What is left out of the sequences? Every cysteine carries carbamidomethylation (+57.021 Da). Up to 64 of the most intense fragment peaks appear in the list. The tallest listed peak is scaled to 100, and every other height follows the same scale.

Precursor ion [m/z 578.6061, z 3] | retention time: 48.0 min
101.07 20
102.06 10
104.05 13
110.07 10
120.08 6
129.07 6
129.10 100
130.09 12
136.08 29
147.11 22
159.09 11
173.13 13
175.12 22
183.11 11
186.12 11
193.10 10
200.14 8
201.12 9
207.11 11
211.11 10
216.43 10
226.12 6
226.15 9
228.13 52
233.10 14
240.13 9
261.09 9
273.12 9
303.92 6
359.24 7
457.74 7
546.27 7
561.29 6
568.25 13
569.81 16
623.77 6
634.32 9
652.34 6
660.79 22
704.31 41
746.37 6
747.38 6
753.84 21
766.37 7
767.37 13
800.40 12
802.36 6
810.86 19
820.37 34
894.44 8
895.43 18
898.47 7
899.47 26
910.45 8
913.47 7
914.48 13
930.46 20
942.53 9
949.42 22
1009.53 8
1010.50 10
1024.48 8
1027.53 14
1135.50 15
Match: INVSGQWEGECNGKR [99%]
Modifications: only the fixed ones; Molecular formula: C71H112N24O25S; Monoisotopic mass: 1732.7951 Da; Precursor mass error: +0.8 ppm; Matched intensity: 37%; Bond coverage: 8 of 14; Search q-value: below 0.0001; Protein's organism: Mus musculus; Precursor neutral mass: 1732.796 Da; Residues whose order the peaks leave open: G5-Q6, G9-K14
Matched peaks:
101.07: immonium Q
102.06: immonium E
159.09: immonium W
175.12: y1
200.14: a2
211.11: b2-NH3
228.13: b2
273.12: internal SGQ
568.25: y9++
623.77: y10-NH3++
660.79: y11++
704.31: y12++
753.84: y13++
802.36: y7-H2O
810.86: y14++
820.37: y7
949.42: y8
1135.50: y9

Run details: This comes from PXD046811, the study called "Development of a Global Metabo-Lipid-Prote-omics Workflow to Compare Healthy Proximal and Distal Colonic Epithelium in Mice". The sample under study is from Mus musculus. Conditions of this sample: genotype: wild type; health: healthy. enzyme=trypsin. Fragmentation was carried out by HCD, with Q Exactive HF-X as the instrument.